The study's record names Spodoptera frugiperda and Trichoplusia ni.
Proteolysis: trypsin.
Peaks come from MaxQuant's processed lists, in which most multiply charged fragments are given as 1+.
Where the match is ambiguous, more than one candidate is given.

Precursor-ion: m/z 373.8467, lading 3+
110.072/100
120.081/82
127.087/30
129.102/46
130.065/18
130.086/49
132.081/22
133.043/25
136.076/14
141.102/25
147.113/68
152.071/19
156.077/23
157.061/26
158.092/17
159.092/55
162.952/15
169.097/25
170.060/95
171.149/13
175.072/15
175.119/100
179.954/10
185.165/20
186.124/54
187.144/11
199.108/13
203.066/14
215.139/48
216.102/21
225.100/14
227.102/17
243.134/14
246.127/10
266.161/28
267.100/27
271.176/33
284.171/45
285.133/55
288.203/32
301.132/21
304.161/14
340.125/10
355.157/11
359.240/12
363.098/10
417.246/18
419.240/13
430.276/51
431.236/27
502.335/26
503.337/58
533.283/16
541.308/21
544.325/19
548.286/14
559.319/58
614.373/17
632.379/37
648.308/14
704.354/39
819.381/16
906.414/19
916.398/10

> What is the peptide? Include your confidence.
NVSDC(cam)LFHK
Posterior probability: 99%
Close rivals: none

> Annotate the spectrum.
imm H at 110.07 | imm F at 120.08 | y1 at 147.11 | a2 at 186.12 | y1-NH3 at 130.09 | y1-H2O at 129.10 | y2 at 284.17 | y5 at 704.35 | y2-H2O at 266.16 | y3 at 431.24 | imm C(cam) at 133.04 | y7 at 906.41 | y4 at 544.33 | y6 at 819.38 | internal SDC(cam) at 363.10

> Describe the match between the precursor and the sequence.
From the calculated m/z, 373.8466, an error of +0.3 ppm follows.